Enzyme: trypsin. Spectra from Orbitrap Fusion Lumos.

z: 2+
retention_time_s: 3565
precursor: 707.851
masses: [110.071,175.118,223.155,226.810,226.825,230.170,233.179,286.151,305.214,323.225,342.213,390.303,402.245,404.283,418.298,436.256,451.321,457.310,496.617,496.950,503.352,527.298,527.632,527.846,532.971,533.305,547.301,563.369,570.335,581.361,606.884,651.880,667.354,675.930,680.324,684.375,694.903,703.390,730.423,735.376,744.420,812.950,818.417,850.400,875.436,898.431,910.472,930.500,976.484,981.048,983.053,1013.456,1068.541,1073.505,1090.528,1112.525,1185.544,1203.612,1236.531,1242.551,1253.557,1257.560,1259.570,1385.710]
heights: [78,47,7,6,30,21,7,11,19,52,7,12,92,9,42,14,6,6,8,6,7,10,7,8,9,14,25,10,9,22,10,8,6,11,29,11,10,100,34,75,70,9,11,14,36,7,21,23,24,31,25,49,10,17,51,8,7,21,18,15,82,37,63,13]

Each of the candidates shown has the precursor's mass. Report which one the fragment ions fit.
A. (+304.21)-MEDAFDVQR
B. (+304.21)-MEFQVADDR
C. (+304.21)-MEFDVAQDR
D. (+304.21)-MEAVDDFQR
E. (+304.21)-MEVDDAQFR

A, that is, (+304.21)-MEDAFDVQR.

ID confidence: 0.99
What each peak is: 175.118: y1+, 286.151: y2-NH3+, 305.214: cleaved tag, 402.245: y3+, 436.256: b1+, 680.324: b3+, 735.376: y6+, 850.400: y7+, 898.431: b5+, 1013.456: b6+, 1112.525: b7+